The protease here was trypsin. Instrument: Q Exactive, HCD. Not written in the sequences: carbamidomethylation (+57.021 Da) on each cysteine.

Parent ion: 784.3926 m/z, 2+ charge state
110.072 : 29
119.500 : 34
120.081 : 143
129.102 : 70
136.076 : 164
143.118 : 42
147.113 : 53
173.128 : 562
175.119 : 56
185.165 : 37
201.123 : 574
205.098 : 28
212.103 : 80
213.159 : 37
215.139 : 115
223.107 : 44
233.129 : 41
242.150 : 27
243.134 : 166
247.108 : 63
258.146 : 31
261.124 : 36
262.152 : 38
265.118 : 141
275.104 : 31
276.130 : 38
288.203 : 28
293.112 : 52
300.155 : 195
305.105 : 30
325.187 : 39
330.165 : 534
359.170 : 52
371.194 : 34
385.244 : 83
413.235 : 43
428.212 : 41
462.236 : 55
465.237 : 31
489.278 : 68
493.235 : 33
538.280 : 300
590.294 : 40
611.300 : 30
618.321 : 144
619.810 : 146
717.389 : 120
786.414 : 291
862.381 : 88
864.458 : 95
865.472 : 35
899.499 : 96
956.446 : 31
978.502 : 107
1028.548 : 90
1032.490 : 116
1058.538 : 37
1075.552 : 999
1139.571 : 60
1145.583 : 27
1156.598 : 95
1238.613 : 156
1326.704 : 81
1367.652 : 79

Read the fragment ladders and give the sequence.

The precursor's neutral mass is 1566.771 Da, given m/z 784.3926 and charge 2+.

y series | from C-terminus | start H2O + H+ (19.018):
y1 175.119: +156.101 = R
y2 262.152: +87.033 = S
y4 489.278: +227.126 = a gap that may be A + R, or L/I + N, or Q + V (this step gives no order)
y5 618.321: +129.043 = E
y6 717.389: +99.068 = V
y7 864.458: +147.069 = F
y8 978.502: +114.044 = N
y9 1075.552: +97.050 = P
y10 1238.613: +163.061 = Y
y11 1367.652: +129.039 = E
Delta mass, final y ion to intact peptide (MH+): 200.13 = a gap that may be L/I + S, or T + V (this step gives no order)

b series, reading in from the N-terminus, initial value a proton (1.007):
b2 201.123: +200.116 = a gap that may be L/I + S, or T + V (this step gives no order)
b3 330.165: +129.042 = E

That gives [200.116 Da]EYPNFVE[227.126 Da]SR; these steps do not settle the rest.

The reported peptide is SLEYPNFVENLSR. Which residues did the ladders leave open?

200.116 = SL (calculated 200.116)
227.126 = NL (calculated 227.127)
Its calculated mass is 1566.768 Da, and the precursor gives 1566.771.

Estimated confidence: 0.99
Ion assignments:
175.119 y1
262.152 y2
489.278 y4
618.321 y5
717.389 y6
864.458 y7
978.502 y8
1075.552 y9
538.280 y9++
1238.613 y10
619.810 y10++
1367.652 y11
201.123 b2
330.165 b3
611.300 y10-NH3++
173.128 a2
212.103 internal PN
233.129 internal YP-CO
261.124 internal YP
265.118 internal EY-CO
275.104 internal EY-H2O
293.112 internal EY
359.170 internal PNF
120.081 F immonium
136.076 Y immonium
Likely also present: IEGIQELPVQWEK (2+), giving y1 147.113, b2 243.134, b3 300.155, y3 462.236, y4 590.294, y6 786.414, y7 899.499, y8 1028.548, y9 1156.598, y11 1326.704